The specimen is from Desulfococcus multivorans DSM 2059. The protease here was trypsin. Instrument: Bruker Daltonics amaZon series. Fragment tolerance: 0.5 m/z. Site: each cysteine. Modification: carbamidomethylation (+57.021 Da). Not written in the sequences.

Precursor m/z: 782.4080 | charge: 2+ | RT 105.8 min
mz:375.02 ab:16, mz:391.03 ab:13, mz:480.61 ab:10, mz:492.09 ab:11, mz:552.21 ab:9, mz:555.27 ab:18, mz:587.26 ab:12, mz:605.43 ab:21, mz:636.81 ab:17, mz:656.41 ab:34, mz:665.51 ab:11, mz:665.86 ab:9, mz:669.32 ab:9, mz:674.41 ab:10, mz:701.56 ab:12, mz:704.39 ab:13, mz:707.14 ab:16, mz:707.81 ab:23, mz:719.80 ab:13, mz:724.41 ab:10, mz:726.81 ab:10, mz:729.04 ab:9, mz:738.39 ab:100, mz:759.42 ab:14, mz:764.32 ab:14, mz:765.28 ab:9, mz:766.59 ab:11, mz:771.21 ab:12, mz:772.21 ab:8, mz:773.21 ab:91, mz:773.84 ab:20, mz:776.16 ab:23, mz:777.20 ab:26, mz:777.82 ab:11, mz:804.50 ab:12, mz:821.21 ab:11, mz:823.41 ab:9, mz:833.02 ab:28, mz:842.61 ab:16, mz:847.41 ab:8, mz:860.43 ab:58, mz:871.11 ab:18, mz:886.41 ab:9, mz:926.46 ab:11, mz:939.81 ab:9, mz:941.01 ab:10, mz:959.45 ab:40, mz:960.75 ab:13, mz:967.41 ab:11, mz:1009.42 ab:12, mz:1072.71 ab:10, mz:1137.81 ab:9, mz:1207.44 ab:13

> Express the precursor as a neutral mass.
In daltons, 1562.801, from (m/z − 1.00728) × 2.

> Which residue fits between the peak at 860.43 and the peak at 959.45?
For a gap of 99.02, the match is valine (V), with residue mass 99.07.

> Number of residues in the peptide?
13 residues.

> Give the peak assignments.
y3 375.02
y7 860.43
y8 959.45
y9 1072.71
b3 391.03
b4 492.09
b5 605.43
b6 704.39
b5-H2O or y10²⁺ 587.26
parent-H2O²⁺ 773.21

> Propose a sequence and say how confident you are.
LNYTLVNEEIVEK - 95%

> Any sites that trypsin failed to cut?
There are none.